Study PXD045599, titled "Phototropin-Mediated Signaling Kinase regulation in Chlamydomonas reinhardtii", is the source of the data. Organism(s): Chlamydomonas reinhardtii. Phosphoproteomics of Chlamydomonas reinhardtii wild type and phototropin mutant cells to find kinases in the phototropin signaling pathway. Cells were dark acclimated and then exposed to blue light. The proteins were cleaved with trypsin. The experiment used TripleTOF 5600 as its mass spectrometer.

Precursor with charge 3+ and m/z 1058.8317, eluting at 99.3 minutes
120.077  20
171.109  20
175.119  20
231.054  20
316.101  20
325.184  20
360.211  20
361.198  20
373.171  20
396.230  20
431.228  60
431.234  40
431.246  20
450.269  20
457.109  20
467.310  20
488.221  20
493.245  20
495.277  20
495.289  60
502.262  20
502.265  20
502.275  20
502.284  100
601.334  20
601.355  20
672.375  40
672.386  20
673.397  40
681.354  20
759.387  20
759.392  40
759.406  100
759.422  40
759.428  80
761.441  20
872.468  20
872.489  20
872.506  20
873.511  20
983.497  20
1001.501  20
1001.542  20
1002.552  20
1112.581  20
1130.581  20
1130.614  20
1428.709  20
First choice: AVGPAVWDWMSDIAAEDDDEEISAVAAGGAR (prob. 90%)
Molecular formula: C136H204N36O50S
Calculated mass: 3173.4248 Da
Precursor mass error: +15.3 ppm
Share of listed intensity explained: 34%
Stretches of unproven order: A1-V2, G3-P4, W7-D19, A27-A30
Matched peaks:
mz,ion
175.119,y1
431.234,y5
502.275,y6
601.334,y7
672.375,y8
759.406,y9
872.489,y10
1001.542,y11
1130.581,y12
171.109,b2
325.184,b4
396.230,b5
495.289,b6
1112.581,y12-H2O
1002.552,y11 M+1